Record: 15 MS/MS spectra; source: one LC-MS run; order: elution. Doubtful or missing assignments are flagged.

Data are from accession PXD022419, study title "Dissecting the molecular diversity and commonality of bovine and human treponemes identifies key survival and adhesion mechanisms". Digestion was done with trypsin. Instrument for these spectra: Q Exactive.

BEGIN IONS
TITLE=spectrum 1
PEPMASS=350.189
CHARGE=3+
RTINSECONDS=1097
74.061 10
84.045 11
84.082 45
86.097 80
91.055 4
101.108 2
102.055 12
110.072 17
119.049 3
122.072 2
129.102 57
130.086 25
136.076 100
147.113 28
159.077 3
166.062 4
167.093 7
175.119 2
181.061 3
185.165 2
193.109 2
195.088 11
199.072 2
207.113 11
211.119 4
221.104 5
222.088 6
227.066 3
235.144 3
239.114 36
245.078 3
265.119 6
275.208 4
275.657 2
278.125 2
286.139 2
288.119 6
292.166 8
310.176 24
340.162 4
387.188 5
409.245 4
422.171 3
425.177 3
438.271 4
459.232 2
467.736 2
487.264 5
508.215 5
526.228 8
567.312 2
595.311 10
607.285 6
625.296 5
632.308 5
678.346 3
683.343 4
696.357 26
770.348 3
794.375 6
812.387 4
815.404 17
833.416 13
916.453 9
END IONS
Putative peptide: LTHTGEVYK selected as M+1
Reliability: high
Observed mass: 1047.545 Da (M+1 peak)
Fragment ions: 147.113 y1; 74.061 y1(2+); 310.176 y2; 409.245 y3; 595.311 y5; 696.357 y6; 833.416 y7; 467.736 y8(2+); 129.102 y1-18; 130.086 y1-17; 292.166 y2-18; 678.346 y6-18; 815.404 y7-18; 916.453 y8-18; 159.077 internal TG; 211.119 internal TH-28; 221.104 internal TH-18; 239.114 internal TH; 286.139 internal GEV; 288.119 internal TGE; 340.162 internal THT; 387.188 internal TGEV; 425.177 internal HTGE; 84.045 immonium E-18; 84.082 immonium K-17; 86.097 immonium L/I; 101.108 immonium K; 102.055 immonium E; 110.072 immonium H; 136.076 immonium Y

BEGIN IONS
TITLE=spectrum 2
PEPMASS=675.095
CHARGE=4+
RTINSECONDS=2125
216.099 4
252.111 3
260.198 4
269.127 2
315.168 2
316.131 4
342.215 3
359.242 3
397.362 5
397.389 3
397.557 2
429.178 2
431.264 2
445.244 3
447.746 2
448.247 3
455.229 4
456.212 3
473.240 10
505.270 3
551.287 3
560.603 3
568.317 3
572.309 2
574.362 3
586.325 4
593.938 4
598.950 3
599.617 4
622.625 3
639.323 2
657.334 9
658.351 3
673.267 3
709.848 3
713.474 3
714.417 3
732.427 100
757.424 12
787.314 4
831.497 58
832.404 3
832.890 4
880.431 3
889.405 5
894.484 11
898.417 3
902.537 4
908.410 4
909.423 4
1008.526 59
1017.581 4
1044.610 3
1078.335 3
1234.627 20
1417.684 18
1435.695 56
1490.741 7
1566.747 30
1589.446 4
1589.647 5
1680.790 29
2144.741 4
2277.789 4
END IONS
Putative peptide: KTNTNVVHNPESNMNNAVGTTNVLK selected as M+1
Reliability: fairly high
Could also be: KTNTNVVHNPESNMNN(+0.98)AVGTTNVLK - very low
A deamidated peptide is hard to tell from a heavier isotope of the unmodified one.
Observed mass: 2696.351 Da (M+1 peak)
Fragment ions, taking the likeliest candidate: 260.198 y2; 574.362 y5; 732.427 y7; 831.497 y8; 902.537 y9; 445.244 b4; 658.351 b6; 757.424 b7; 894.484 b8; 447.746 b8(2+); 1008.526 b9; 1234.627 b11; 1435.695 b13; 1566.747 b14; 1680.790 b15; 598.950 b16(3+); 622.625 b17(3+); 714.417 y7-18; 1417.684 b13-18; 709.848 b13-17(2+); 889.405 b16-17(2+); 216.099 internal TN; 252.111 internal HN; 315.168 internal TNV; 673.267 internal PESNMN; 448.247 b8(2+)+i

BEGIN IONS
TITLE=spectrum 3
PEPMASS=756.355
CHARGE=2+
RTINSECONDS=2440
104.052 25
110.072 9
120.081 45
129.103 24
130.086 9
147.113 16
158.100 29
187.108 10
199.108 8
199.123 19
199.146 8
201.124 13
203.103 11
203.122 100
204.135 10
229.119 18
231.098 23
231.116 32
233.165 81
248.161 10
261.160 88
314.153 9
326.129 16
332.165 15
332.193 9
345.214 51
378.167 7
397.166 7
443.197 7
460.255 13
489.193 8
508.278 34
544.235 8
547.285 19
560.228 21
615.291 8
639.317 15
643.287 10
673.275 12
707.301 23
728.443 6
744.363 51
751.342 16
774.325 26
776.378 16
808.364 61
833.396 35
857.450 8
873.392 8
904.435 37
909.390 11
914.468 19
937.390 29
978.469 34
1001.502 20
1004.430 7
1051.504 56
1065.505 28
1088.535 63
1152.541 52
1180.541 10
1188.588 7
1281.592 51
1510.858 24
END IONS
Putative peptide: MVTEFAGHMYPTK
Reliability: high
Observed mass: 1510.695 Da
Specificity: one end was not made by the enzyme
Fragment ions: 147.113 y1; 248.161 y2; 345.214 y3; 508.278 y4; 639.317 y5; 776.378 y6; 833.396 y7; 904.435 y8; 1051.504 y9; 1180.541 y10; 1281.592 y11; 231.116 b2; 332.165 b3; 873.392 b8; 1004.430 b9; 129.103 y1-18; 130.086 y1-17; 314.153 b3-18; 443.197 b4-18; 203.122 a2; 326.129 internal GHM; 378.167 internal TEF; 397.166 internal AGHM; 489.193 internal GHMY; 104.052 immonium M; 110.072 immonium H; 120.081 immonium F

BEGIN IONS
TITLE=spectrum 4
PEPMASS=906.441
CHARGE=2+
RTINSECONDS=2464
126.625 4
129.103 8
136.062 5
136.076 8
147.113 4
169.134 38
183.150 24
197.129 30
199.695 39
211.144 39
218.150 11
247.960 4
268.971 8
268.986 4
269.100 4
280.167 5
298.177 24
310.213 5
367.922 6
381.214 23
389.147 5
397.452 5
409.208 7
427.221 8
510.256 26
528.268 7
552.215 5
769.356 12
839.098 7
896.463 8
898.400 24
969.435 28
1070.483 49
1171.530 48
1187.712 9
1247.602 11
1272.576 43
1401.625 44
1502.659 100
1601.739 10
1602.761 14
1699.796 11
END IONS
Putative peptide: IPVTETTTAEC(+57.02)VEYAK
Reliability: high
Observed mass: 1810.867 Da
Specificity: one end was not made by the enzyme
Fragment ions: 147.113 y1; 218.150 y2; 381.214 y3; 510.256 y4; 769.356 y6; 898.400 y7; 969.435 y8; 1070.483 y9; 1171.530 y10; 1272.576 y11; 1401.625 y12; 1502.659 y13; 1601.739 y14; 211.144 b2; 310.213 b3; 129.103 y1-18; 183.150 a2; 169.134 internal PV-28; 197.129 internal PV; 280.167 internal PVT-18; 298.177 internal PVT; 389.147 internal EC(+57.02)V; 427.221 internal PVTE; 528.268 internal PVTET; 552.215 internal C(+57.02)VEY; 136.076 immonium Y

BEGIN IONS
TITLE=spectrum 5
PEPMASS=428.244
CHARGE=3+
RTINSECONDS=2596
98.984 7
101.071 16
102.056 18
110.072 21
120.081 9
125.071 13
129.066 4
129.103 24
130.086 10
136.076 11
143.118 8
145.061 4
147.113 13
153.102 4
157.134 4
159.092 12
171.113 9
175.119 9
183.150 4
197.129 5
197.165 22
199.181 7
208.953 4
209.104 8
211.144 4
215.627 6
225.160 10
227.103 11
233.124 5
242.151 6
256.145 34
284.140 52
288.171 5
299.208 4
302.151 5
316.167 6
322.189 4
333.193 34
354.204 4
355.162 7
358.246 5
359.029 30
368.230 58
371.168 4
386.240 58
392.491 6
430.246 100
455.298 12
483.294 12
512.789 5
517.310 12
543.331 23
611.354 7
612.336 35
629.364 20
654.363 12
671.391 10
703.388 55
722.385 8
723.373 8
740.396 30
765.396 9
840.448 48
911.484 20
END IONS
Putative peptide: KGLSPEQLPWK
Reliability: high
Observed mass: 1281.710 Da
Specificity: one end was not made by the enzyme
Fragment ions: 147.113 y1; 333.193 y2; 430.246 y3; 215.627 y3(2+); 543.331 y4; 671.391 y5; 299.208 b3; 386.240 b4; 483.294 b5; 242.151 b5(2+); 612.336 b6; 740.396 b7; 129.103 y1-18; 130.086 y1-17; 316.167 y2-17; 654.363 y5-17; 368.230 b4-18; 722.385 b7-18; 723.373 b7-17; 358.246 a4; 455.298 a5; 143.118 internal GL-28; 171.113 internal GL; 183.150 internal LP-28; 211.144 internal LP; 227.103 internal PE; 256.145 internal PW-28; 284.140 internal PW; 355.162 internal PEQ; 101.071 immonium Q; 102.056 immonium E; 159.092 immonium W

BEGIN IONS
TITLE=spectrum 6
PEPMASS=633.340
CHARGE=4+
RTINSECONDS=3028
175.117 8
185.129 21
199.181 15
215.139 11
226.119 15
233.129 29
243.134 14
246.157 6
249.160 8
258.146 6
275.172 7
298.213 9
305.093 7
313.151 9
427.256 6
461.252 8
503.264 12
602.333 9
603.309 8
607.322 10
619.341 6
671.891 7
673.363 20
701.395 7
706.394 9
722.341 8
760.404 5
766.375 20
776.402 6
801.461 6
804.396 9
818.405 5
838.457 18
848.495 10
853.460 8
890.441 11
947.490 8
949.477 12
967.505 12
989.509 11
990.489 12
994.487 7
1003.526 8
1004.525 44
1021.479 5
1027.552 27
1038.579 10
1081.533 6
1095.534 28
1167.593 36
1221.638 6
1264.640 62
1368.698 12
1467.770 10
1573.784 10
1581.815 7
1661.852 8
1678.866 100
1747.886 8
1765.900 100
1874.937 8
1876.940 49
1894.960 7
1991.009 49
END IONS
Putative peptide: AILELPQSPNVFH(+57.02)PEKPSAVGSR
Reliability: medium
Observed mass: 2529.331 Da
Fragment ions: 175.117 y1; 673.363 y7; 801.461 y8; 1027.552 y10; 1221.638 y11; 1368.698 y12; 1467.770 y13; 1581.815 y14; 1678.866 y15; 1765.900 y16; 947.490 y17(2+); 1991.009 y18; 185.129 b2; 298.213 b3; 427.256 b4; 1661.852 y15-17; 1747.886 y16-18; 1876.940 y17-17; 215.139 internal LE-28; 226.119 internal PQ; 243.134 internal LE; 258.146 internal EK; 313.151 internal PQS

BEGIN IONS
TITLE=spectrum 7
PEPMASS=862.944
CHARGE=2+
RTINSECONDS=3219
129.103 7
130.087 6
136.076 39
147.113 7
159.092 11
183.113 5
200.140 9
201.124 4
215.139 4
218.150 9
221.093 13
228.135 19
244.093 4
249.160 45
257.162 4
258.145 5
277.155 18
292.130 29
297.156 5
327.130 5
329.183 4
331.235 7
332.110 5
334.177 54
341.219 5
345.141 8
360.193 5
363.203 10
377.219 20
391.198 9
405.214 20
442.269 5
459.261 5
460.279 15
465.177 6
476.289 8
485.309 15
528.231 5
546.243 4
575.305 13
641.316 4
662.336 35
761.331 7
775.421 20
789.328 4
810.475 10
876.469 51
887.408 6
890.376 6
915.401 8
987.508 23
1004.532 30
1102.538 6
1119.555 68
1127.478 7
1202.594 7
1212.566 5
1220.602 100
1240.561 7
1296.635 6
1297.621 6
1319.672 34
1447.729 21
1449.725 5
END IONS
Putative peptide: YDWIEAHPDIPIQK
Reliability: low
Observed mass: 1723.873 Da
Fragment ions: 147.113 y1; 485.309 y4; 810.475 y7; 465.177 b3; 915.401 b7; 1127.478 b9; 1240.561 b10; 129.103 y1-18; 130.087 y1-17; 257.162 y2-18; 258.145 y2-17; 887.408 a7; 1212.566 a10; 136.076 immonium Y; 159.092 immonium W

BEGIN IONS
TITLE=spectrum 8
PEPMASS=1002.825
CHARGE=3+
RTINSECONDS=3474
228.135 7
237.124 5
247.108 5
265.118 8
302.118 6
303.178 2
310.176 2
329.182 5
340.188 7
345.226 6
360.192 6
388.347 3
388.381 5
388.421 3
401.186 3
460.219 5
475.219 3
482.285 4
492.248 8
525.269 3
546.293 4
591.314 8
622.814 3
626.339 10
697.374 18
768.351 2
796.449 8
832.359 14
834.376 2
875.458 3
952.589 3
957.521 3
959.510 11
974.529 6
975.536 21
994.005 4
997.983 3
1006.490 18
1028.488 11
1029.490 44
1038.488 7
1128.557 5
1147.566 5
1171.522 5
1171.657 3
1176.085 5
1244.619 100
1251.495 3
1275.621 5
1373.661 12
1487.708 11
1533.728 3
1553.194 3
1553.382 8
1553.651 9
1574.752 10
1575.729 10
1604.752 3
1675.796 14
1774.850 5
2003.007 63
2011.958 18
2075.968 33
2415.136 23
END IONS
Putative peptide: YTINVPLEPGM(+15.99)VTSNEPGMYVAGSHGIR selected as M+1
Reliability: fairly high
Observed mass: 3005.453 Da (M+1 peak)
Fragment ions: 345.226 y3; 482.285 y4; 626.339 y6; 697.374 y7; 796.449 y8; 959.510 y9; 1147.566 y11; 1244.619 y12; 622.814 y12(2+); 1373.661 y13; 1487.708 y14; 1574.752 y15; 1675.796 y16; 1774.850 y17; 2075.968 y20; 1038.488 y20(2+); 2415.136 y23; 265.118 b2; 492.248 b4; 591.314 b5; 340.188 y7-18(2+); 2011.958 y20-64; 1006.490 y20-64(2+); 1029.490 y20-18(2+); 247.108 b2-18; 360.192 b3-18; 475.219 b4-17; 237.124 a2; 228.135 internal IN; 302.118 internal PGM(+15.99); 329.182 internal TIN; 401.186 internal PGM(+15.99)V

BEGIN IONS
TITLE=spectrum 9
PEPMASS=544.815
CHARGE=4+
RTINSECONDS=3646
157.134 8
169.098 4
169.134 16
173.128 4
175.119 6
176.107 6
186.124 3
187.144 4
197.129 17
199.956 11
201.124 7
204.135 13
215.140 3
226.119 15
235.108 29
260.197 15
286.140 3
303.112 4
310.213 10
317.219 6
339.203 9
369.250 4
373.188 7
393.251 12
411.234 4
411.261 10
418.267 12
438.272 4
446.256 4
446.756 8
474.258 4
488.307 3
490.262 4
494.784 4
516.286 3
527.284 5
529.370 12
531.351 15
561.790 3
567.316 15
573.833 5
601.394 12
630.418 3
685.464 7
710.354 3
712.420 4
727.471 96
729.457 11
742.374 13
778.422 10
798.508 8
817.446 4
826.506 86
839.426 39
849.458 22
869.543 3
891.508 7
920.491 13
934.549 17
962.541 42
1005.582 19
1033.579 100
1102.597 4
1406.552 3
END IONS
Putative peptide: AVHKN(+0.98)GGIIAAIC(+57.02)AAPVLTLGK selected as M+1
Reliability: fairly high
Observed mass: 2175.231 Da (M+1 peak)
Fragment ions: 204.135 y2; 317.219 y3; 418.267 y4; 531.351 y5; 630.418 y6; 727.471 y7; 798.508 y8; 869.543 y9; 778.422 b8; 891.508 b9; 446.256 b9(2+); 962.541 b10; 1033.579 b11; 573.833 b12(2+); 186.124 y2-18; 201.124 y4-17(2+); 934.549 a10; 1005.582 a11; 169.098 internal AP; 169.134 internal PV-28; 187.144 internal LT-28; 197.129 internal PV; 215.140 internal LT; 303.112 internal C(+57.02)AA; 310.213 internal PVL; 339.203 internal AAPV; 369.250 internal IIAA; 411.261 internal PVLT; 446.756 b9(2+)+i

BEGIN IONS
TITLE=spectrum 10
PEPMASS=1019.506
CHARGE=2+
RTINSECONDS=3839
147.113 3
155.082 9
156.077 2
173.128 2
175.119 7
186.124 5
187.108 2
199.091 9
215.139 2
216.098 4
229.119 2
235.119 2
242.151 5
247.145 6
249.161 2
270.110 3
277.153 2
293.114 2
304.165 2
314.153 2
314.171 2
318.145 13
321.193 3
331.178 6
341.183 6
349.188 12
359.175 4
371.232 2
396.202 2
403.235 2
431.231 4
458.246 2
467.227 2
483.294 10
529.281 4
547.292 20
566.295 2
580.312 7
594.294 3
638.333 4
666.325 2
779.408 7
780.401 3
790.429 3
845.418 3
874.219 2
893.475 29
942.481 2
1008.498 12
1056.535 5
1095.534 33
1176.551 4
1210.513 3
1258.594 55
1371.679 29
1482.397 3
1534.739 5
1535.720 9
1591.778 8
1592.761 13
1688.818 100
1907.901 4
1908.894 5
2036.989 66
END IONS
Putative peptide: KGYPGYLYSDLAELYER selected as M+1
Reliability: high
Observed mass: 2036.997 Da (M+1 peak)
Fragment ions: 175.119 y1; 304.165 y2; 467.227 y3; 580.312 y4; 780.401 y6; 893.475 y7; 1008.498 y8; 1095.534 y9; 1258.594 y10; 1371.679 y11; 1534.739 y12; 1591.778 y13; 1688.818 y14; 1908.894 y16; 186.124 b2; 349.188 b3; 666.325 b6; 779.408 b7; 942.481 b8; 331.178 b3-18; 321.193 a3; 638.333 a6; 2036.989 precursor; 155.082 internal PG; 229.119 internal DL; 249.161 internal YL-28; 277.153 internal YL; 293.114 internal YE; 314.171 internal LAE; 318.145 internal GYP; 431.231 internal PGYL; 594.294 internal PGYLY

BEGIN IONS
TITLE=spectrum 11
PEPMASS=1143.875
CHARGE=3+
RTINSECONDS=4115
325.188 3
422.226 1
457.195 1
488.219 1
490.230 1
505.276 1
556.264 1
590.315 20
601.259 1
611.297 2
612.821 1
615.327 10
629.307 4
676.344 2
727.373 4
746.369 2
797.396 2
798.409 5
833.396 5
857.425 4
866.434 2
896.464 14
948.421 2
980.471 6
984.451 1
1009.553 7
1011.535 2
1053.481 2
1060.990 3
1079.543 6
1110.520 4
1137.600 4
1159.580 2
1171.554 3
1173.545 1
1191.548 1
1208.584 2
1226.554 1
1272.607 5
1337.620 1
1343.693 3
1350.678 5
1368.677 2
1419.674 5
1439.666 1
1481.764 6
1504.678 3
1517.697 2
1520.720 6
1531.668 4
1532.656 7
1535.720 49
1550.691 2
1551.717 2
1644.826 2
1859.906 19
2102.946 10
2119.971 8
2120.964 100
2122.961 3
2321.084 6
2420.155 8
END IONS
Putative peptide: WM(+15.99)GGSAQTLSGVEFTPNIPTEEVFSMPHAYK selected as M+2
Reliability: fairly high
Observed mass: 3428.603 Da (M+2 peak)
Fragment ions: 615.327 y5; 746.369 y6; 833.396 y7; 980.471 y8; 1079.543 y9; 1208.584 y10; 1337.620 y11; 1535.720 y13; 1859.906 y16; 948.421 b9; 1191.548 b12; 1517.697 y13-18; 1110.520 y19-17(2+); 1159.580 y20-18(2+); 1173.545 b12-18; 1550.691 b15-18; 325.188 internal PNI; 457.195 internal PTEE; 556.264 internal PTEEV

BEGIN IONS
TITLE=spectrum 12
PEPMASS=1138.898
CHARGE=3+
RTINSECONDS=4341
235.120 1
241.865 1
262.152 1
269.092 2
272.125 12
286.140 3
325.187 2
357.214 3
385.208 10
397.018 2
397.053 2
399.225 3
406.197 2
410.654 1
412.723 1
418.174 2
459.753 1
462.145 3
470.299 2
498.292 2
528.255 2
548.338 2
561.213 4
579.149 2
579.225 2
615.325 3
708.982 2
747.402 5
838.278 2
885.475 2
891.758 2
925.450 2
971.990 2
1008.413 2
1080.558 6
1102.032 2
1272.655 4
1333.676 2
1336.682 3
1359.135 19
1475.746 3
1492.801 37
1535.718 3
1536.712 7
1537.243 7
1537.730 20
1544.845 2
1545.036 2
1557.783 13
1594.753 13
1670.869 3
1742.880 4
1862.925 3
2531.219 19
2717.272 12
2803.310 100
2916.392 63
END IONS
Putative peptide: LIDGVISGESLEEESFTDGLLEYPQ(+0.98)YTRPR
Reliability: low
Could also be: LIDGVISGESLEEESFTDGLLEYPQYTRPR selected as M+1 - very low
A deamidated peptide is hard to tell from a heavier isotope of the unmodified one.
Observed mass: 3413.672 Da
Fragment ions, taking the likeliest candidate: 747.402 y12(2+); 2531.219 y21; 2717.272 y23; 1359.135 y23(2+); 1537.243 y27(2+); 1594.753 y28(2+); 399.225 b4; 498.292 b5; 470.299 a5

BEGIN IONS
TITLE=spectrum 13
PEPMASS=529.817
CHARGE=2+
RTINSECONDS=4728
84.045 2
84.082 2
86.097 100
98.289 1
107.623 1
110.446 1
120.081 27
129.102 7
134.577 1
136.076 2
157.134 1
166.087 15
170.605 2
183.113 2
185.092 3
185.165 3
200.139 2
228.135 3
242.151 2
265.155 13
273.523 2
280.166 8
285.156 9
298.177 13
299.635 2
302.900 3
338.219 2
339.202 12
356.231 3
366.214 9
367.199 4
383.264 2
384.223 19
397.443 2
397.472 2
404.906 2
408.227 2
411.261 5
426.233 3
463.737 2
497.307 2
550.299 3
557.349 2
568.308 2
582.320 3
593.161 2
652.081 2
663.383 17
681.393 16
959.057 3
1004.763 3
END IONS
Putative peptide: QVGVPSIIVF
Reliability: high
Observed mass: 1057.619 Da
Specificity: one end was not made by the enzyme
Fragment ions: 166.087 y1; 265.155 y2; 228.135 b2; 285.156 b3; 384.223 b4; 568.308 b6; 681.393 b7; 366.214 b4-18; 367.199 b4-17; 550.299 b6-18; 663.383 b7-18; 200.139 a2; 356.231 a4; 185.092 internal PS; 280.166 internal PSI-18; 298.177 internal PSI; 411.261 internal PSII; 84.045 immonium Q-17; 86.097 immonium L/I; 120.081 immonium F

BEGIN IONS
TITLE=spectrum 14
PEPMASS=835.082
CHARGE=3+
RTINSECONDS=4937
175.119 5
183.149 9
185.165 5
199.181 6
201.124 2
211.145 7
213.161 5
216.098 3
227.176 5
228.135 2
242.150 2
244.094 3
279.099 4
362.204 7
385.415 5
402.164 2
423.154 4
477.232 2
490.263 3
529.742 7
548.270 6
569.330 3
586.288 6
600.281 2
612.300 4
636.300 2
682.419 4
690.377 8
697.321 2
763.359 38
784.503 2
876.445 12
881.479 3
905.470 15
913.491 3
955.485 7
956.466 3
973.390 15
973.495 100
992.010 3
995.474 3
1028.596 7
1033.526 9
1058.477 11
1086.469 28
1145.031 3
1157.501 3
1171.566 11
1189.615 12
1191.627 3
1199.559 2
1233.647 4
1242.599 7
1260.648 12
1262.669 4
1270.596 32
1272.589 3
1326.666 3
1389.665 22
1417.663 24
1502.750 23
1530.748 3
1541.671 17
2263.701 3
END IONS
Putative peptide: SGYDVDLGSGIIAFLPISQADSQK with a sodium ion in place of a proton (+21.982 Da); the site is not settled
Reliability: fairly high
Observed mass: 2502.224 Da
Fragment ions: 362.204 y3; 477.232 y4; 548.270 y5; 763.359 y7; 876.445 y8; 973.495 y9; 1233.647 y11; 423.154 b4; 973.390 b10; 1086.469 b11; 1199.559 b12; 1270.596 b13; 1417.663 b14; 1530.748 b15; 955.485 y9-18; 956.466 y9-17; 1058.477 a11; 1171.566 a12; 1242.599 a13; 1389.665 a14; 1502.750 a15; 183.149 internal LP-28; 199.181 internal II-28; 201.124 internal IS; 211.145 internal LP; 216.098 internal SQ; 227.176 internal II; 279.099 internal YD; 402.164 internal SQAD; 612.300 internal PISQAD

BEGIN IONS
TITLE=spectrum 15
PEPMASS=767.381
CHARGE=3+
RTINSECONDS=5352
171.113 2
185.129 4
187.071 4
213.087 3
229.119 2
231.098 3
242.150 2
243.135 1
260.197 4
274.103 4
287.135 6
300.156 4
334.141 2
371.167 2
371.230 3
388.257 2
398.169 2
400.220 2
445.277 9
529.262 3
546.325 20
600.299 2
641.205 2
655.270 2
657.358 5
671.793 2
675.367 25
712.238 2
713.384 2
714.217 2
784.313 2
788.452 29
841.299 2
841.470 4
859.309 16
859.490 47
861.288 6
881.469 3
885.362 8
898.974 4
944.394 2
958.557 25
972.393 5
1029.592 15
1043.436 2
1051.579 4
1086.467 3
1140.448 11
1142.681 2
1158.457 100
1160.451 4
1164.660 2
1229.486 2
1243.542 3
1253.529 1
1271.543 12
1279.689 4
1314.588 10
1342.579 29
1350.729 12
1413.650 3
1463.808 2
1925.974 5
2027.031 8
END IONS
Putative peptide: SGETEDAFIADLAVALETGQIK with a sodium ion in place of a proton (+21.982 Da) (unlocalised)
Reliability: fairly high
Observed mass: 2299.121 Da
Fragment ions: 260.197 y2; 388.257 y3; 445.277 y4; 546.325 y5; 675.367 y6; 788.452 y7; 859.490 y8; 958.557 y9; 1029.592 y10; 1142.681 y11; 898.974 y17(2+); 1925.974 y18; 2027.031 y19; 274.103 b3; 641.205 b6; 712.238 b7; 859.309 b8; 972.393 b9; 1043.436 b10; 1158.457 b11; 1271.543 b12; 1342.579 b13; 371.230 y3-17; 657.358 y6-18; 841.299 b8-18; 1140.448 b11-18; 1253.529 b12-18; 944.394 a9; 1243.542 a12; 1314.588 a13; 171.113 internal AV; 185.129 internal IA; 187.071 internal GE; 213.087 internal ET-18; 229.119 internal DL; 231.098 internal ET; 242.150 internal QI; 243.135 internal LE; 287.135 internal TGQ; 300.156 internal IAD; 400.220 internal TGQI